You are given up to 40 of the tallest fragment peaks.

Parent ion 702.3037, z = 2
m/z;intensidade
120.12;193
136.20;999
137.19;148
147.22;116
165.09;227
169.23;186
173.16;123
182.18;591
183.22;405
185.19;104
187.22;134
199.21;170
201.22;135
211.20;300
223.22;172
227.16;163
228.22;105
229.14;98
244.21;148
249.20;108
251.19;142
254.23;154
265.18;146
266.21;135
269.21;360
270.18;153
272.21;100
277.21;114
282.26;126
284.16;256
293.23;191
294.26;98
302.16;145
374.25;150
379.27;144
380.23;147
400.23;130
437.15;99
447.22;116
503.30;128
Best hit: EGDYPAPIYESY - fair, 65%
Neutral mass: 1402.593 Da
Fragment assignments: 136.20 is imm. Y, 182.18 is y1, 269.21 is y2, 284.16 is b3-H2O, 169.23 is b2-H2O, 302.16 is b3, 187.22 is b2, 447.22 is b4-H2O, 437.15 is a4

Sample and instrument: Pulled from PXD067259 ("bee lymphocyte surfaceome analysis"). Taxon: Apis mellifera. Sample details: material: hemocytes; extract: cell-surface tryptic shaving peptides. The sample was digested using trypsin. Note that the data were acquired on Orbitrap Exploris 240 with HCD fragmentation. Fragment tolerance: 0.5 m/z.